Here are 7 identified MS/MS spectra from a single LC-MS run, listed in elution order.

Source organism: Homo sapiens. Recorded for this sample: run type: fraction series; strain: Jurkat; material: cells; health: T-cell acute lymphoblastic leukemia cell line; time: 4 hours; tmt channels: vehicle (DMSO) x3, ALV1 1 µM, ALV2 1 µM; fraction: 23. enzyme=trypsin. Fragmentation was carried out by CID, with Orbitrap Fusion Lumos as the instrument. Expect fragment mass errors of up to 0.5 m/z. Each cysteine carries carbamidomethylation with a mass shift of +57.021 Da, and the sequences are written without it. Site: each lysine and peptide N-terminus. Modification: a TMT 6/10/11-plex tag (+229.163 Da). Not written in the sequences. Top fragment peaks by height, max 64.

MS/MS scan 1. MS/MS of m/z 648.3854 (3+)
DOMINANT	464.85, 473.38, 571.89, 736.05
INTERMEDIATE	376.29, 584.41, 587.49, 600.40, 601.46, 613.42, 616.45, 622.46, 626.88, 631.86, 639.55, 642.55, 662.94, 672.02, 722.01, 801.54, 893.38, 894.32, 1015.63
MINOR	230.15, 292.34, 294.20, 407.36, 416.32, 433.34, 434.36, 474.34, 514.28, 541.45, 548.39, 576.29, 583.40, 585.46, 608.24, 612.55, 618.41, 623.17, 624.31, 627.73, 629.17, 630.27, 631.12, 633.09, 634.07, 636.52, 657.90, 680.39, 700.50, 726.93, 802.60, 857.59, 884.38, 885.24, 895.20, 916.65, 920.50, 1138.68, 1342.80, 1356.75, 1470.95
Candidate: KPEDVDTVQPK (very strong)
Formula: C78[13C]12H150N17[15N]3O26
Mass error: -0.0 ppm
Protein: Zinc finger and BTB domain-containing protein 40 (ZBTB40, Q9NUA8)
Residues: 331-341
Stretches of unproven order: P2-E3
Fragment annotation:
736.05	b(9) 2+
473.38	y(2)
571.89	b(6) 2+
464.85	b(4) 2+
672.02	b(8) 2+
622.46	b(7) 2+
801.54	y(5)
601.46	y(3)
613.42	b(7)-H2O 2+
642.55	p-H2O 3+
662.94	b(8)-H2O 2+
584.41	y(3)-NH3
1015.63	y(7)
376.29	y(1)
587.49	b(1)
514.28	b(5) 2+
407.36	b(3) 2+
583.40	y(3)-H2O
700.50	y(4)
726.93	b(9)-H2O 2+
474.34	y(2) isotope
916.65	y(6)
1342.80	b(8)
802.60	y(5) isotope
1470.95	b(9)
1356.75	y(10)
294.20	b(1) 2+
585.46	y(3)-NH3 isotope

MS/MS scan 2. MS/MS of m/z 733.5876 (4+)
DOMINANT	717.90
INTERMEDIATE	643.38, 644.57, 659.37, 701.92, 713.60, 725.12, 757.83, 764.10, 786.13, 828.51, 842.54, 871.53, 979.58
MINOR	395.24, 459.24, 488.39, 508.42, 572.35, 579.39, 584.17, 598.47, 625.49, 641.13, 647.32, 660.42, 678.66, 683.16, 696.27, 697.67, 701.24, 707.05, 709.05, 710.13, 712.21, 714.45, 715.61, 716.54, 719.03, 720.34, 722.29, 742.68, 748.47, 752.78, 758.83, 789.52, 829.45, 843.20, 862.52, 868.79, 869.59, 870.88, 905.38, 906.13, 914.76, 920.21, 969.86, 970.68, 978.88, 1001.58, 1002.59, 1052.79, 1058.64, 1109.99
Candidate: GGSLDINDGHCGTGLGSEM[+15.9949]NAALM[+15.9949]HR (very strong)
Formula: C114[13C]4H192N37[15N]O43S3
Mass error: -2.0 ppm
Protein: GRB2-related adapter protein 2 (GRAP2, O75791)
Residues: 234-259
Stretches of unproven order: G1-D5, I6-D8, H10-T13, G16-S17, E18-M19, M24-R26
Fragment annotation:
643.38	y(5)
659.37	b(5)
842.54	b(15) 2+
757.83	b(13) 2+
828.51	y(7)
786.13	b(14) 2+
572.35	y(4)
914.76	b(17) 2+
714.45	y(6)
1001.58	b(8)
459.24	y(3)
829.45	y(7) isotope
660.42	b(5) isotope
715.61	y(6) isotope
1058.64	b(9)
1002.59	b(8) isotope

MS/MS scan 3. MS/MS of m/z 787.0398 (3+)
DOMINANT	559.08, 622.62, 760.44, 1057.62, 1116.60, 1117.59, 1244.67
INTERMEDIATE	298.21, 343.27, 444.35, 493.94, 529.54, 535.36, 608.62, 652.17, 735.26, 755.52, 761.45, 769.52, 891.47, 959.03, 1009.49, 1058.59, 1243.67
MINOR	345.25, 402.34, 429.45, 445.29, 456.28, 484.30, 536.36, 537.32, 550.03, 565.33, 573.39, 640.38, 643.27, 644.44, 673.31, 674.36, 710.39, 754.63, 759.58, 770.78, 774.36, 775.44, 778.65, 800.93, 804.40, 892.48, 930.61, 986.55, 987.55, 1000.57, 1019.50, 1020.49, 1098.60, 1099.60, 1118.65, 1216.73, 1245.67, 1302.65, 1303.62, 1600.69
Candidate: GTM[+15.9949]PQPEAWPGASCAETPAR (very strong)
Formula: C97[13C]4H156N27[15N]O33S2
Mass error: +1.7 ppm
Protein: Ubiquitin thioesterase otulin (OTULIN, Q96BN8)
Residues: 4-23
Stretches of unproven order: G1-M3, P4-Q5, P6-E7, G11-A12, P18-R20
Fragment annotation:
559.08	y(11) 2+
622.62	b(9) 2+
1116.60	y(11)
760.44	b(5)
1057.62	b(8) or b(18) 2+
529.54	b(8) 2+
1243.67	b(9)
652.17	y(12) 2+
761.45	b(5) isotope
444.35	y(4)
535.36	b(3)
891.47	y(8)
735.26	b(12) 2+
769.52	b(13)-H2O 2+
343.27	y(3)
493.94	b(7) 2+
550.03	y(11)-H2O 2+
778.65	b(13) 2+
892.48	y(8) isotope
644.44	y(6)
804.40	y(7)
1098.60	y(11)-H2O
1019.50	y(10)
536.36	b(3) isotope
573.39	y(5)
1302.65	y(12)
445.29	y(4) isotope

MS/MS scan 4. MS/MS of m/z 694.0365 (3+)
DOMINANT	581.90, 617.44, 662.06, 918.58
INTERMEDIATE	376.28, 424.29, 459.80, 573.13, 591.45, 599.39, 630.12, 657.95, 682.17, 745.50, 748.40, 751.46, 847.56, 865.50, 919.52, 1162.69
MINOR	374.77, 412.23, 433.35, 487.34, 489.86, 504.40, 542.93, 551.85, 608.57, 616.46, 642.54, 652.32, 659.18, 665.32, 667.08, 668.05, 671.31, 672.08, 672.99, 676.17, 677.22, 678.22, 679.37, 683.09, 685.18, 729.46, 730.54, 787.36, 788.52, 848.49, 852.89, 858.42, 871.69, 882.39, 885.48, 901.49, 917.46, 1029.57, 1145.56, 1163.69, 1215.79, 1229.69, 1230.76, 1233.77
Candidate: TTGQMVAPSLNCSQK (very strong)
Formula: C81[13C]8H152N22[15N]2O28S2
Mass error: +0.9 ppm
Protein: BLOC-3 complex member HPS1 (HPS1, Q92902)
Residues: 550-564
Stretches of unproven order: T1-M5, P8-S9, Q14-K15
Fragment annotation:
581.90	y(8) 2+
918.58	b(7)
617.44	b(4) or y(9) 2+
847.56	b(6)
459.80	b(7) 2+
745.50	b(12) 2+
1162.69	y(8)
424.29	b(6) 2+ or y(5)-H2O 2+
865.50	y(5)
573.13	y(8)-H2O 2+
599.39	b(4)-H2O or b(10)-H2O 2+
748.40	b(5)
376.28	y(1) or y(4) 2+
657.95	y(10)-H2O 2+
591.45	y(3)
751.46	y(4)
919.52	b(7) isotope
608.57	b(10) 2+ or y(9)-H2O 2+
1233.77	y(9)
433.35	y(5) 2+
504.40	y(2)
1163.69	y(8) isotope
667.08	y(10) 2+
489.86	y(6) 2+
487.34	y(2)-NH3
1215.79	b(10)
551.85	b(9) 2+
901.49	b(7)-NH3

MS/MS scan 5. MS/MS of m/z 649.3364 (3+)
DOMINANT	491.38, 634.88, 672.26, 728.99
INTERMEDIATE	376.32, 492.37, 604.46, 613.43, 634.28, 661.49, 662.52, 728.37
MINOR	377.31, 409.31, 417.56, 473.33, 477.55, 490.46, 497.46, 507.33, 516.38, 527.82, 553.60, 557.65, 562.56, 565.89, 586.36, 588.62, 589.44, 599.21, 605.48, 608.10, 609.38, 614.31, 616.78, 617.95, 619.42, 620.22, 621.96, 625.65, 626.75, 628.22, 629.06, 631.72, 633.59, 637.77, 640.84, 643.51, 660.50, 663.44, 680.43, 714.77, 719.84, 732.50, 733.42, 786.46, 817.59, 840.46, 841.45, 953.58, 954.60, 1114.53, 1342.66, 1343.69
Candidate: SDSGTYICTAGIDK (very strong)
Formula: C77[13C]8H138N18[15N]2O29S
Mass error: +0.3 ppm
Protein: Platelet endothelial cell adhesion molecule (PECAM1, P16284)
Residues: 379-392
Stretches of unproven order: S1-Y6, C8-T9
Fragment annotation:
491.38	y(2)
672.26	b(11) 2+
661.49	y(4)
634.28	b(10)-H2O 2+
492.37	y(2) isotope
728.37	b(12) 2+
376.32	y(1)
604.46	y(3)
608.10	b(9) 2+
477.55	b(7) 2+
953.58	b(7)
605.48	y(3) isotope
840.46	b(6)
732.50	y(5)
377.31	y(1) isotope
473.33	y(2)-H2O
841.45	b(6) isotope
1342.66	b(11)

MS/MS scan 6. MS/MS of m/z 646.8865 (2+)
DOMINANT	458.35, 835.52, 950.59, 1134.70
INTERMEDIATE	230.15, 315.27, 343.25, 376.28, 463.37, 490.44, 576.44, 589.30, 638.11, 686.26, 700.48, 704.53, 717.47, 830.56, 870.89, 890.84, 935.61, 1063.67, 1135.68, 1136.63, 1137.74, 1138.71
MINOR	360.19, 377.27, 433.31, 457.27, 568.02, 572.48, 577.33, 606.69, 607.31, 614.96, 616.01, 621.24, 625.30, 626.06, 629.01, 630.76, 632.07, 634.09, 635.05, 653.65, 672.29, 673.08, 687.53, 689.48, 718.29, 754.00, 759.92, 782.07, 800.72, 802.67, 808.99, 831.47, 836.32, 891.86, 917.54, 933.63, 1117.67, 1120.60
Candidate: LDMQLSK (very strong)
Formula: C51[13C]8H103N11[15N]2O16S
Mass error: +0.7 ppm
Protein: XIAP-associated factor 1 (XAF1, Q6GPH4)
Residues: 91-97
Stretches of unproven order: none
Fragment annotation:
835.52	y(5)
458.35	b(2)
950.59	y(6)
638.11	p-H2O 2+
463.37	y(2)
717.47	b(4)
576.44	y(3)
704.53	y(4)
830.56	b(5)
376.28	y(1)
589.30	b(3)
343.25	b(1)
700.48	b(4)-NH3
315.27	a(1)
917.54	b(6)
836.32	y(5) isotope
689.48	a(4)
933.63	y(6)-NH3
577.33	y(3) isotope
718.29	b(4) isotope
687.53	y(4)-NH3
377.27	y(1) isotope
831.47	b(5) isotope

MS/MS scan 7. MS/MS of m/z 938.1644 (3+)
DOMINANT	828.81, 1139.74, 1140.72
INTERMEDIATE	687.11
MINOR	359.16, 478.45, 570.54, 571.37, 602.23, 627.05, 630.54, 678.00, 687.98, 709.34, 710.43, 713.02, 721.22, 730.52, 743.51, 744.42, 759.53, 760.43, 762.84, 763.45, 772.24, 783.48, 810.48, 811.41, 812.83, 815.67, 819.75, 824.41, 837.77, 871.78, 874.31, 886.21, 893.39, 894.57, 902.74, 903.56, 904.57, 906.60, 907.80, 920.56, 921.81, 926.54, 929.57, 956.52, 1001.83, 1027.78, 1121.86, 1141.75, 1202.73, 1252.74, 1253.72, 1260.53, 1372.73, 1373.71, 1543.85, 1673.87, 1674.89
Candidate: EPTSVSENEGISTIPSPVTSPVLSR (strong)
Formula: C118[13C]4H203N30[15N]O44
Mass error: +0.3 ppm
Protein: Phospholipase DDHD1 (DDHD1, Q8NEL9)
Residues: 708-732
Stretches of unproven order: E1-V5, S6-G10, P15-V18, T19-R25
Fragment annotation:
828.81	b(14)-H2O 2+
1139.74	y(11)
1140.72	y(11) isotope
687.11	b(11) 2+
570.54	y(11) 2+
837.77	b(14) 2+
630.54	b(10) 2+
920.56	b(16)-H2O 2+
1673.87	b(14)
743.51	b(5)
730.52	b(12) 2+
759.53	y(7)
1372.73	b(11)
1373.71	b(11) isotope
1252.74	y(12)
744.42	b(5) isotope
1253.72	y(12) isotope
760.43	y(7) isotope